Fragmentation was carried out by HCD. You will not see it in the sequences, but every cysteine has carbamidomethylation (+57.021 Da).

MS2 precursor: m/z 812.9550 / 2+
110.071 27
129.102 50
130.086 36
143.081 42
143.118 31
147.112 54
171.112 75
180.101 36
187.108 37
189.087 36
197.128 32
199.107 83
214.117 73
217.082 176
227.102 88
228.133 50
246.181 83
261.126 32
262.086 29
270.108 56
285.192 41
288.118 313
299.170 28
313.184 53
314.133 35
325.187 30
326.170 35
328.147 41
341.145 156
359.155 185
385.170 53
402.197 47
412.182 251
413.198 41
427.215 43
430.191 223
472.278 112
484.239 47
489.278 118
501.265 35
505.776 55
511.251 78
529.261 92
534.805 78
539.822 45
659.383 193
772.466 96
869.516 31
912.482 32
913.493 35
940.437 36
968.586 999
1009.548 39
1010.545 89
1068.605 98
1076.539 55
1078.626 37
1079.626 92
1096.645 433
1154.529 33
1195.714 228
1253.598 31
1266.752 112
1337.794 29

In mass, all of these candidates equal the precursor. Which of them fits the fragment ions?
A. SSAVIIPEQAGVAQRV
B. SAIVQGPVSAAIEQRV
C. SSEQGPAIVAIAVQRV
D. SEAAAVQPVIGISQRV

Pick D, SEAAAVQPVIGISQRV. Matched fragment ions of the b and y series: 0 for A, 0 for B, 0 for C and 13 for D.

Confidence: 0.99
Peak assignments: 143.08 int(AA), 143.12 int(AV-CO), 171.11 int(AV), 189.09 a2, 197.13 int(PV), 214.12 int(AAA), 217.08 b2, 228.13 int(VQ), 270.11 b3-H2O, 288.12 b3, 299.17 int(AVQ), 313.18 int(AAAV), 325.19 int(VQP), 341.15 b4-H2O, 359.16 b4, 402.20 a5, 412.18 b5-H2O, 430.19 b5, 489.28 y4, 501.27 a6, 511.25 b6-H2O, 529.26 b6, 539.82 y10-H2O^2, 659.38 y6, 772.47 y7, 968.59 y9, 1078.63 y10-H2O, 1079.63 y10-NH3, 1096.65 y10, 1195.71 y11, 1266.75 y12, 1337.79 y13